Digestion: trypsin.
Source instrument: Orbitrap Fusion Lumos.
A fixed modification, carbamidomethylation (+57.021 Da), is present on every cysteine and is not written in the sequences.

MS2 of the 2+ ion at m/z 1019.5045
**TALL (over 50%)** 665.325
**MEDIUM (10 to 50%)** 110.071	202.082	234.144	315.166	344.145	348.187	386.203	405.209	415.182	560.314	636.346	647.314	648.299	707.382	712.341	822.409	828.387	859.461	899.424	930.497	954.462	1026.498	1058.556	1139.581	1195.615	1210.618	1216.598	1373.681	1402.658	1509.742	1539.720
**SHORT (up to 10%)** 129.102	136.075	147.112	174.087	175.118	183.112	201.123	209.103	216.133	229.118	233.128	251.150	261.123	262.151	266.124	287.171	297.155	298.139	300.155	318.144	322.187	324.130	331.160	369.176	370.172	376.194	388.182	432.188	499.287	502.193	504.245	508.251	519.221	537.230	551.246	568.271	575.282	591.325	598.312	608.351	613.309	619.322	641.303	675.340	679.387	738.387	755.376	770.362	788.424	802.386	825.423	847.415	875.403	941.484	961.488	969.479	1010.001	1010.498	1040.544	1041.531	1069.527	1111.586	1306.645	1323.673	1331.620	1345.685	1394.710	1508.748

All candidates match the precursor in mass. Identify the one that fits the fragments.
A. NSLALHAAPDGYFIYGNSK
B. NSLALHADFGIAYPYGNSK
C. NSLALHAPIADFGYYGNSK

Option B.

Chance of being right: 99%
Fragment matches: 147.112 y1, 234.144 y2, 348.187 y3, 405.209 y4, 568.271 y5, 665.325 y6, 828.387 y7, 899.424 y8, 1069.527 y10, 1216.598 y11, 1331.620 y12, 1402.658 y13, 1539.720 y14, 770.362 y14++, 202.082 b2, 315.166 b3, 386.203 b4, 499.287 b5, 636.346 b6, 707.382 b7, 822.409 b8, 969.479 b9, 1026.498 b10, 1139.581 b11, 1210.618 b12, 1373.681 b13, 129.102 y1-H2O, 216.133 y2-H2O, 331.160 y3-NH3, 388.182 y4-NH3, 551.246 y5-NH3, 647.314 y6-H2O, 648.299 y6-NH3, 297.155 b3-H2O, 298.139 b3-NH3, 369.176 b4-NH3, 619.322 b6-NH3, 174.087 a2, 287.171 a3, 608.351 a6, 679.387 a7, 941.484 a9, 1111.586 a11, 1345.685 a13, 1010.498 parent-H2O++, 183.112 int SL-H2O, 201.123 int SL, 209.103 int HA, 233.128 int YP-CO, 251.150 int LH, 261.123 int YP, 318.144 int PYG, 322.187 int ALH, 324.130 int HAD, 432.188 int PYGN, 519.221 int PYGNS, 110.071 H immonium, 136.075 Y immonium